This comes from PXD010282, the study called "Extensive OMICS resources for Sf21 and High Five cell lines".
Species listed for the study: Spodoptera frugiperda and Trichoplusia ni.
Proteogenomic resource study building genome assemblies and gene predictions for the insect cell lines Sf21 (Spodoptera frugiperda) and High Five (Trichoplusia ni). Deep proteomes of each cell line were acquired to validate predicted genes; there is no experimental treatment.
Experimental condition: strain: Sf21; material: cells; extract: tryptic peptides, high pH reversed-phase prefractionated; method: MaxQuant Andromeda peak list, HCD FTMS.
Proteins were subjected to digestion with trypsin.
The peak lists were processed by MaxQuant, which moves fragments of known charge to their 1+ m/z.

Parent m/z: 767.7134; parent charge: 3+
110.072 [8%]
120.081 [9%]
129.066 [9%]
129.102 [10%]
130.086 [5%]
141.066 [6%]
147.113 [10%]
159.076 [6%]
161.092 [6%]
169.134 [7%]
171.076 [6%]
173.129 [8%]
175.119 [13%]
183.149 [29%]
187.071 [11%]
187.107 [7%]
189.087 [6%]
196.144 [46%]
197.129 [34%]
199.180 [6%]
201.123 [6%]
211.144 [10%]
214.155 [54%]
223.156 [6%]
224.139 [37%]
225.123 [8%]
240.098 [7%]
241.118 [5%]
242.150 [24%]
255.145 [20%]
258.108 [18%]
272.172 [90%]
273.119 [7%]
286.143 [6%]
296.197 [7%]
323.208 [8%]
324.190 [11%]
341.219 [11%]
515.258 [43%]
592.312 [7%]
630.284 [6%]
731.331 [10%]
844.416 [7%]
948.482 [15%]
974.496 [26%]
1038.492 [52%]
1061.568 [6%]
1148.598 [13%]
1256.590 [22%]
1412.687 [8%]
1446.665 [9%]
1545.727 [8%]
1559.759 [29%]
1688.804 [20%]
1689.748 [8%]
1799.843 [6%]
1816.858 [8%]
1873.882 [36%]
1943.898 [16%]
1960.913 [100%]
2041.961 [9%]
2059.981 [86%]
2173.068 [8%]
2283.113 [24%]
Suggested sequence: QLVSGQEFRPWELTDNEPR [0.99]
PTMs: none | Molecular formula: C101H153N29O33 | Matched intensity: 64% | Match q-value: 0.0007 | Observed mass: 2300.118 Da
Matched peaks: {"imm. F": 120.081, "y1": 175.119, "int VS": 187.107, "a2": 214.155, "b2-H2O": 224.139, "b2-NH3": 225.123, "int QE-H2O": 240.098, "b2": 242.150, "y2-NH3": 255.145, "int QE": 258.108, "y2": 272.172, "int SGQ": 273.119, "b3-H2O": 323.208, "b3-NH3": 324.190, "b3": 341.219, "y4": 515.258, "y5": 630.284, "y6": 731.331, "y7": 844.416, "y10": 1256.590, "y11": 1412.687, "y12": 1559.759, "y13": 1688.804, "y14-NH3": 1799.843, "y14": 1816.858, "y15": 1873.882, "y16-NH3": 1943.898, "y16": 1960.913, "y17-H2O": 2041.961, "y17": 2059.981, "y18": 2173.068}